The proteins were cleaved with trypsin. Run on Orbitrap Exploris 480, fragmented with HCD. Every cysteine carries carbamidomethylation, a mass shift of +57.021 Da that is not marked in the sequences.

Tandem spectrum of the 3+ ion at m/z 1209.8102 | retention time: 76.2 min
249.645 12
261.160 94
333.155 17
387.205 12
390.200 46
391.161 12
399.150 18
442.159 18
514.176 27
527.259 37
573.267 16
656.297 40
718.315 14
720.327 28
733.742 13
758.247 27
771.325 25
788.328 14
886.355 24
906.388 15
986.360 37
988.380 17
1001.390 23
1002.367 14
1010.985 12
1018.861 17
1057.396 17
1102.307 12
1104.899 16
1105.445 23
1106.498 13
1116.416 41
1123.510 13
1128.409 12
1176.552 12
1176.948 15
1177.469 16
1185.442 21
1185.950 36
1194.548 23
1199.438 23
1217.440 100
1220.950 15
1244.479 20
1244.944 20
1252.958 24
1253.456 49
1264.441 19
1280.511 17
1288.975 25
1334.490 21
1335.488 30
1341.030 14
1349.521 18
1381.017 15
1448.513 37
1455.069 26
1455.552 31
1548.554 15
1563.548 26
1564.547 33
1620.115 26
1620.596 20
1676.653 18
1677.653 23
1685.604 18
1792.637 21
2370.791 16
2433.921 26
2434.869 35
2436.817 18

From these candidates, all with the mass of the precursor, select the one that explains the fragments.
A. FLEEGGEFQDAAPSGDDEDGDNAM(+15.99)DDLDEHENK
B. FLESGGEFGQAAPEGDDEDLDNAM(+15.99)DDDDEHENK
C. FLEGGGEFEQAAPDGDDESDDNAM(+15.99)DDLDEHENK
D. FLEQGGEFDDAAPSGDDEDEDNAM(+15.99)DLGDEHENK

The answer is B, FLESGGEFGQAAPEGDDEDLDNAM(+15.99)DDDDEHENK. For the b and y ions, the match counts are 5 for A, 19 for B, 6 for C and 5 for D.

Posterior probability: 0.98
Explained peaks:
m/z 527.26: y4
m/z 656.30: y5
m/z 771.33: y6
m/z 886.36: y7
m/z 1001.39: y8
m/z 1116.42: y9
m/z 1334.49: y11
m/z 1448.51: y12
m/z 1563.55: y13
m/z 1676.65: y14
m/z 2433.92: y21
m/z 1217.44: y21 2+
m/z 1252.96: y22 2+
m/z 1381.02: y25 2+
m/z 261.16: b2
m/z 390.20: b3
m/z 720.33: b7
m/z 1123.51: b11
m/z 1194.55: b12
m/z 1185.44: y21-CH4SO 2+
m/z 573.27: b6-H2O
m/z 906.39: b9-H2O
m/z 1106.50: b11-NH3
m/z 1176.55: b12-H2O
m/z 333.16: int. FGQ
m/z 391.16: int. GGEF
m/z 399.15: int. PEGD
m/z 514.18: int. PEGDD
m/z 1185.95: y21-CH4SO 2+ iso1
m/z 1253.46: y22 2+ iso1
m/z 1335.49: y11 iso1
m/z 1564.55: y13 iso1
m/z 1677.65: y14 iso1